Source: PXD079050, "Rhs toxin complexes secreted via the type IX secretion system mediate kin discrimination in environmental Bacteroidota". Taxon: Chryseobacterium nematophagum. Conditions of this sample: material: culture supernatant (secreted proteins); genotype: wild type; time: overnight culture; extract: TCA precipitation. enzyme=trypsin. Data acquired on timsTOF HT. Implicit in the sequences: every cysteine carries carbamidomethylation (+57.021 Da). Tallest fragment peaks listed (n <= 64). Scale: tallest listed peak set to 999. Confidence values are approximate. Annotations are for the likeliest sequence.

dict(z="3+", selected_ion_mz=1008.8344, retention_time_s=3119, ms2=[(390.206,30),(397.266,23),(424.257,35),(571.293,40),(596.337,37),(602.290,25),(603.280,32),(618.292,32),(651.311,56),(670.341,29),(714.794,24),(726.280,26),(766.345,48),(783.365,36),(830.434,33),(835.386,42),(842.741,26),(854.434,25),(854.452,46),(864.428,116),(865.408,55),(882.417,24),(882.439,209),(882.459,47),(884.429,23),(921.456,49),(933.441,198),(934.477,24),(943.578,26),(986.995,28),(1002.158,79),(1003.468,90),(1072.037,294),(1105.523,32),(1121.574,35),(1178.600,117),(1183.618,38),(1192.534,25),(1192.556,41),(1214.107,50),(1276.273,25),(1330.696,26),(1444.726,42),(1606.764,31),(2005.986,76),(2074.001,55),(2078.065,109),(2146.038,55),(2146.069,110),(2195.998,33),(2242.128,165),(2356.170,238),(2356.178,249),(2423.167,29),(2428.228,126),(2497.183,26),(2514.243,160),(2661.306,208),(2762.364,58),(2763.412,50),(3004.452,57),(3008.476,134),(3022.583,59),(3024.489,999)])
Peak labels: y19++ at 1072.037, y20++ at 1121.574, y21 at 2356.170, y21++ at 1178.600, y22++ at 1214.107, y23 at 2514.243, y24 at 2661.306, y25 at 2762.364, y25+++ at 921.456, b7 at 783.365, b8 at 882.439, b20 at 2242.128, y23-NH3 at 2497.183, b6-H2O at 651.311, b7-NH3 at 766.345, b8-H2O at 864.428, b8-NH3 at 865.408, p at 3024.489
Candidates, best first:
  YVTFSANVPTGDVDYLM(ox)VRPM(ox)GTFAIK, 0.90
Modified residues: oxidation on M17 and oxidation on M21
Chemical formula: C137H210N32O41S2
Error: +1.4 ppm
Share of listed intensity explained: 54%
Bonds covered: 8 of 26
Taxon: Chryseobacterium nematophagum
Probably co-isolated: INPVATAYSTAGAIGGWDSSTAPNGSWSASK/3 at m/z 1008.82, with b4 at 424.257, y9 at 933.441, y12 at 1192.556, b14 at 1330.696